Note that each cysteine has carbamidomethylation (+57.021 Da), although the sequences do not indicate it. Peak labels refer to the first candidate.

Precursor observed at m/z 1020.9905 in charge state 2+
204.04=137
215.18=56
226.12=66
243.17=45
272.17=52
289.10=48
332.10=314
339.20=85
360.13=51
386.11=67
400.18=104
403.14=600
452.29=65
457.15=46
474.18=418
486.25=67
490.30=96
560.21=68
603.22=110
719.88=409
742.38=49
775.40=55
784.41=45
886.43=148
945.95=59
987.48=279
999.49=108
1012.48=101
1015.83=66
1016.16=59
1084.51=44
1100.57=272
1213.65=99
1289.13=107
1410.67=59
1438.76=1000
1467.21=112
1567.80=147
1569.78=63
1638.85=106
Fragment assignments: b1 = 204.04 | internal PQ = 226.12 | b2 = 332.10 | internal PQI = 339.20 | b3-NH3 = 386.11 | internal QAAE = 400.18 | b3 = 403.14 | internal PQII = 452.29 | b4-NH3 = 457.15 | b4 = 474.18 | y4 = 490.30 | b5 = 603.22 | y13++ = 719.88 | y6 = 742.38 | y14-H2O++ = 775.40 | y14++ = 784.41 | y8 = 886.43 | y9 = 987.48 | precursor-NH3++ = 1012.48 | y10 = 1100.57 | y11 = 1213.65 | y13 = 1438.76 | y14 = 1567.80 | y15 = 1638.85
Peptide candidates:
1. [Carbamyl]-CQAAEPQIITGSHDTTIR	99%
Molecular formula: C83H137N27O31S; Precursor error: -1.5 ppm; Share of listed intensity explained: 82%; Source protein: Pleiotropic regulator 1 (PLRG1, O43660)

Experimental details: The sample is from Homo sapiens. Experimental condition: strain: BT-474; material: cultured breast cancer cells; extract: full proteome, hydrophilic strong anion exchange fractionation; fraction: 7. Proteins were proteolysed with trypsin. Fragmented by HCD.